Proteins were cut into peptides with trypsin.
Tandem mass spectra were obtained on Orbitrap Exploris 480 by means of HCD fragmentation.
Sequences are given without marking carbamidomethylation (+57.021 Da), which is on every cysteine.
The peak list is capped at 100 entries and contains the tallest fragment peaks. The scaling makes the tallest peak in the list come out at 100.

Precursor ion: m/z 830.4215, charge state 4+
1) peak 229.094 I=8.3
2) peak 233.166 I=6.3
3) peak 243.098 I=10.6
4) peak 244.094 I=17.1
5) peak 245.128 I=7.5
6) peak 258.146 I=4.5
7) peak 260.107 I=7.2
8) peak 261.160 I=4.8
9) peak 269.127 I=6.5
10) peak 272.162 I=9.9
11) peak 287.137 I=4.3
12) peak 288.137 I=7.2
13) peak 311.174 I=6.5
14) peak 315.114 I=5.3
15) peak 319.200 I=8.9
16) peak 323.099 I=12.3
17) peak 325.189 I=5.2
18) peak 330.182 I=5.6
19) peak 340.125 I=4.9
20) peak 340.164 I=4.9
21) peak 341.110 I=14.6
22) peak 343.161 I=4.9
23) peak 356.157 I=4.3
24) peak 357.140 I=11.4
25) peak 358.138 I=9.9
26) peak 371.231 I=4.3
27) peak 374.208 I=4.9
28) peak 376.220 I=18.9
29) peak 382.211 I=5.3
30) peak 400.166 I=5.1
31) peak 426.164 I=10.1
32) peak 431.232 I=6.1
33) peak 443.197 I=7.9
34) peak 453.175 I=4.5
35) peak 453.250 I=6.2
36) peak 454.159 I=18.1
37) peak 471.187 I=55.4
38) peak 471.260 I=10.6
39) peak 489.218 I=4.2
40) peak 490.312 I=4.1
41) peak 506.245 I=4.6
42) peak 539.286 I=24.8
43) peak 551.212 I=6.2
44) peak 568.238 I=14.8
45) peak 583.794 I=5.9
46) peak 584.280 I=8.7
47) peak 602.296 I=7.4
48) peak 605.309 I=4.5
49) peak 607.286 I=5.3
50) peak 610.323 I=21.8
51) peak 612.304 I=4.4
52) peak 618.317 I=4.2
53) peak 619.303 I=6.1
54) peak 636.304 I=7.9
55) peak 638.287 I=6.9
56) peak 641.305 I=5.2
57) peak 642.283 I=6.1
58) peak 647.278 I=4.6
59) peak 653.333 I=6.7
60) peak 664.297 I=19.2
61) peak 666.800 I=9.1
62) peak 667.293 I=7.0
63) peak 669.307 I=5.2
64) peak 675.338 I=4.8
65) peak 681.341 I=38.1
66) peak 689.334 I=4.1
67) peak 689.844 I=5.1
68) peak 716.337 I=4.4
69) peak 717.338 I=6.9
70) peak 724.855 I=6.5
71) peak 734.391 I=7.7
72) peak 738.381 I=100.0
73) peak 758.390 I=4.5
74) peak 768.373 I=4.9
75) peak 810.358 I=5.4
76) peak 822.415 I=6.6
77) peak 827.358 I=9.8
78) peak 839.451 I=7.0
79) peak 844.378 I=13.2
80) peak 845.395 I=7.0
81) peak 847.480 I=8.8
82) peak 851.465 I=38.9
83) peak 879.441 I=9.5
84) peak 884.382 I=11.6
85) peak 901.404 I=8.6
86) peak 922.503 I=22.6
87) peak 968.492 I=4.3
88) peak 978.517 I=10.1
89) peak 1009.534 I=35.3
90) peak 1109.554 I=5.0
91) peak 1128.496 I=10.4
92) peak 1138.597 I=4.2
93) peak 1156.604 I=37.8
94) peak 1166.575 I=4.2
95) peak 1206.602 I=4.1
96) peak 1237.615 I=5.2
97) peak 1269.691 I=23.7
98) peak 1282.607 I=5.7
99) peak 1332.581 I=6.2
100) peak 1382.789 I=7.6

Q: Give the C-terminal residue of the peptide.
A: Lysine, i.e. K.

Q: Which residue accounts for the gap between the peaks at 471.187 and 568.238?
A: Here the gap is 97.051, a match for proline (P) with its residue mass of 97.053.

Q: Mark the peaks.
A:
- y8, 738.381
- b4, 471.187
- y9, 851.465
- y12, 1156.604
- y11, 1009.534
- y5, 539.286
- y13, 1269.691
- y10, 922.503
- y6, 610.323
- b6-NH3, 664.297
- y4, 376.220
- b4-NH3, 454.159
- int EN, 244.094
- b5, 568.238
- b7, 844.378
- b8-NH3, 884.382
- b3, 357.140
- b2, 243.098
- b10-NH3, 1128.496
- int ENN, 358.138
- int SAI, 272.162
- b7-NH3, 827.358
- y3, 319.200
- b8, 901.404
- int NN, 229.094
- y14, 1382.789
- int PF, 245.128
- int MGA, 260.107
- int GVM, 288.137
- int IF-CO, 233.166
- b5-NH3, 551.212
- b12-NH3, 1332.581
- int PIYG, 431.232
- int NPI, 325.189
- int ENN-H2O, 340.125
- int PIY, 374.208
- int IF, 261.160
- b4-H2O, 453.175
- int GAAS, 287.137
- y12-H2O, 1138.597

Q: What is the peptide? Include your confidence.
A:
1) [+42.0106]-AENNPIYGPFFGVMGAASAIIFSALGAAYGTAK	99%

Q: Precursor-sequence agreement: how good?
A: Error +4.2 ppm vs. calculated m/z 830.4180.

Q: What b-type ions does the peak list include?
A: b2, b3, b4, b5, b7 and b8.